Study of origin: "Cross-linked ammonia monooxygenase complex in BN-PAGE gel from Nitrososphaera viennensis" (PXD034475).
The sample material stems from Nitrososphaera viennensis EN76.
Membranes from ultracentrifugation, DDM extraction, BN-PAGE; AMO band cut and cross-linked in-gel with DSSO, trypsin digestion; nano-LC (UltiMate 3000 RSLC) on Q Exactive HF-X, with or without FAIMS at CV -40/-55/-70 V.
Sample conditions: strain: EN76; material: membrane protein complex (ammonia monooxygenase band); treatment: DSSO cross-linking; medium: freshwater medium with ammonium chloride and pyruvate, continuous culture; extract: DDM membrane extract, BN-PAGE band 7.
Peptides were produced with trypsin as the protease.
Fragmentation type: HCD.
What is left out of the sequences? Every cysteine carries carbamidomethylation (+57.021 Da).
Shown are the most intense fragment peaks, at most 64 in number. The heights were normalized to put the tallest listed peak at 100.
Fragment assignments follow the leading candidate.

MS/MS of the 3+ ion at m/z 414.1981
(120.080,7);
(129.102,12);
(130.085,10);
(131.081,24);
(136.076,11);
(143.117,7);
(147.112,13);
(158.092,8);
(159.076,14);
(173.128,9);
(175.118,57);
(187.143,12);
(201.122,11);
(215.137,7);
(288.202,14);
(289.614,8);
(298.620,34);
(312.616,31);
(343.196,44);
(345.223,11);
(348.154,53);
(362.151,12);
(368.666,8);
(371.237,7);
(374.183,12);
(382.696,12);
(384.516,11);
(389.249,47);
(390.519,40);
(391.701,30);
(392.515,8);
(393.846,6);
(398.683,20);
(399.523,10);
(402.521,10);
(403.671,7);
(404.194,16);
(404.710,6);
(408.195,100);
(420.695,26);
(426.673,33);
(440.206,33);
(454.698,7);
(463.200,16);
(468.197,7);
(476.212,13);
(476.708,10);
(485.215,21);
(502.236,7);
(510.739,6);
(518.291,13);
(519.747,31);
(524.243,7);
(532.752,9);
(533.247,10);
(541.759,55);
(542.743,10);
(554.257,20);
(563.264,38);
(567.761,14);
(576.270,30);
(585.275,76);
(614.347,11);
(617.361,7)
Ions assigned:
a2	131.081
y1-NH3	158.092
b2	159.076
internal SL-CO	173.128
y1	175.118
internal TL-CO	187.143
internal SL	201.122
internal TL	215.137
y2	288.202
y3-H2O	371.237
y3	389.249
y10+++	390.519
precursor-H2O+++	408.195
y8-H2O++	476.212
y8-NH3++	476.708
y8++	485.215
y4	518.291
y9-H2O++	532.752
y9-NH3++	533.247
y9++	541.759
y10-H2O++	576.270
y10++	585.275
y5	617.361
Rank 1: ASLEGQVETLR with a calcium ion in place of two protons (+37.947 Da) (unlocalised) (confidence 0.90)
From protein: Multifunctional fusion protein (rpoA, A0A060HJ87)
Organism: Nitrososphaera viennensis